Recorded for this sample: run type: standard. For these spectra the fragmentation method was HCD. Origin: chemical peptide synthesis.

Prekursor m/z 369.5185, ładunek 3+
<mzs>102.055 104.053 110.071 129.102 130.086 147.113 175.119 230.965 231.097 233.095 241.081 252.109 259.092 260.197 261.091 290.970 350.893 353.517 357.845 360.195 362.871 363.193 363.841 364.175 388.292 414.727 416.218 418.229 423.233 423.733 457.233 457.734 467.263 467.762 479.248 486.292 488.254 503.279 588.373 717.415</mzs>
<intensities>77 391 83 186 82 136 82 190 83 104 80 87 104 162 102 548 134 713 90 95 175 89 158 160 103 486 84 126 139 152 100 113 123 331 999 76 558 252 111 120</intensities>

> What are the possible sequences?
  MEEEAEKLK | 99%

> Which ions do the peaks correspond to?
147.113  y1
260.197  y2
388.292  y3
588.373  y5
717.415  y6
423.733  y7²⁺
488.254  y8²⁺
261.091  b2
129.102  y1-H2O
130.086  y1-NH3
414.727  y7-H2O²⁺
479.248  y8-H2O²⁺
233.095  a2
363.841  p-NH3³⁺
231.097  internal EE-CO
241.081  internal EE-H2O
259.092  internal EE
102.055  E immonium
104.053  M immonium
364.175  p-NH3³⁺ M+1

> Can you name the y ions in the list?
y1, y2, y3, y5, y6, y7 and y8.

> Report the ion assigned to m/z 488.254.
m/z 488.254 represents y8²⁺, namely the last 8 residues (EEEAEKLK), charge 2+.

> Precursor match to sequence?
The error is +1.0 ppm relative to the theoretical m/z of 369.5181.

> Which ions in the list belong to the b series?
b2.